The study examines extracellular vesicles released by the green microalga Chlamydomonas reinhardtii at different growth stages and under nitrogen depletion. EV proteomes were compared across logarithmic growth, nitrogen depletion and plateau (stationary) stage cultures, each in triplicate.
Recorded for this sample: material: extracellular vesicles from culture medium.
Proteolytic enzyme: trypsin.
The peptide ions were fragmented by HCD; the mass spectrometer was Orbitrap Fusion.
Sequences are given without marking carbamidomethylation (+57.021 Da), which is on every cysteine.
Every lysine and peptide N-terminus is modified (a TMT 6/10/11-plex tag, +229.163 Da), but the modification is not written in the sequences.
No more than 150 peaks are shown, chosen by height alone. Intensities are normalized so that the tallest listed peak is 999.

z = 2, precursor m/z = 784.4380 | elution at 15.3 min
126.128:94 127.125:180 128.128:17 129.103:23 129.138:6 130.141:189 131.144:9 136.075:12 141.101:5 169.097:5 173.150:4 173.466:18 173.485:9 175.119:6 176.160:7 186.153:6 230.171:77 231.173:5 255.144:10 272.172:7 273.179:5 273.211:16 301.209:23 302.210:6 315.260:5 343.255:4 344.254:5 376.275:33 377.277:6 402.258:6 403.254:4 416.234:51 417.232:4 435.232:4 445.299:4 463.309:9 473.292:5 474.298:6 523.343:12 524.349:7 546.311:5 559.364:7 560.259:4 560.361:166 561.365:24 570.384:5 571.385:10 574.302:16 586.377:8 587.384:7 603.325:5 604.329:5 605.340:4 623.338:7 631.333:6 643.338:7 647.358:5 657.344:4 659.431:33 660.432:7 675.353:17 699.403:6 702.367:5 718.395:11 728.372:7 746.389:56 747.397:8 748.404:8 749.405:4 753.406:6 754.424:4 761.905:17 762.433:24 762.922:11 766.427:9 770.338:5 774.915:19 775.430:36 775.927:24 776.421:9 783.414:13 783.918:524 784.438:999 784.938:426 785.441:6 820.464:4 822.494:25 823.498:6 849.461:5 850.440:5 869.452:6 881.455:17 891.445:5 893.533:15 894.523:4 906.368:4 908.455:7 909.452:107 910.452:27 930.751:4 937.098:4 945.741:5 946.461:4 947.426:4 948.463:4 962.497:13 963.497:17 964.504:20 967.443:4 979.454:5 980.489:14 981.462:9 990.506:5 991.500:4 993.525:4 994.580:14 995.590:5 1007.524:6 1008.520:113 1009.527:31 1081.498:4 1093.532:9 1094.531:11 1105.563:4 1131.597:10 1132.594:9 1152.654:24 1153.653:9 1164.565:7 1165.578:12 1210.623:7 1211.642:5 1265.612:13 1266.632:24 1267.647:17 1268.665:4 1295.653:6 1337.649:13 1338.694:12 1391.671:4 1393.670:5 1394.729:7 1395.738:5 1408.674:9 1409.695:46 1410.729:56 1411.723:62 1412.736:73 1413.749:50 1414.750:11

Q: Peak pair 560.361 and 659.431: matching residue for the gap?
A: A residue mass of 99.068, that of valine (V), matches the observed gap of 99.070.

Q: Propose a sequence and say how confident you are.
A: ADGTTAYVPSK - 99%

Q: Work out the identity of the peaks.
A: 126.128 (tag reporter), 127.125 (tag reporter), 128.128 (tag reporter), 129.138 (tag reporter), 130.141 (tag reporter), 131.144 (tag reporter), 136.075 (imm Y), 230.171 (whole tag), 231.173 (whole tag 13C), 273.211 (a1+), 301.209 (b1+), 302.210 (b1+ 13C), 376.275 (y1+), 377.277 (y1+ 13C), 416.234 (b2+), 445.299 (y2-H2O+), 463.309 (y2+), 546.311 (a4+), 560.361 (y3+), 561.365 (y3+ 13C), 574.302 (b4+), 647.358 (a5+), 657.344 (b5-H2O+), 659.431 (y4+), 660.432 (y4+ 13C), 675.353 (b5+), 718.395 (a6+), 728.372 (b6-H2O+), 746.389 (b6+), 747.397 (b6+ 13C), 748.404 (b6+ 13C2), 749.405 (b6+ 13C3), 775.430 (parent-H2O++), 775.927 (parent-H2O++ 13C), 784.438 (parent++), 784.938 (parent++ 13C), 785.441 (parent++ 13C2), 822.494 (y5+), 823.498 (y5+ 13C), 881.455 (a7+), 891.445 (b7-H2O+), 893.533 (y6+), 909.452 (b7+), 910.452 (b7+ 13C), 990.506 (b8-H2O+), 994.580 (y7+), 995.590 (y7+ 13C), 1008.520 (b8+), 1009.527 (b8+ 13C), 1105.563 (b9+), 1152.654 (y9+), 1153.653 (y9+ 13C)

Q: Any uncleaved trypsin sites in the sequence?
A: No missed sites.

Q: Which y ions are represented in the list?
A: y1, y2, y3, y4, y5, y6, y7 and y9.

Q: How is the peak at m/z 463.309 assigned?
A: What appears at m/z 463.309 is y2+, namely the last 2 residues (SK), charge 1+.

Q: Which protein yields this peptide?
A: Uncharacterized protein (CHLRE_18g750047v5, A0A2K3CNK7), residues 3995 to 4005; it is shared, with other genes numbering 3.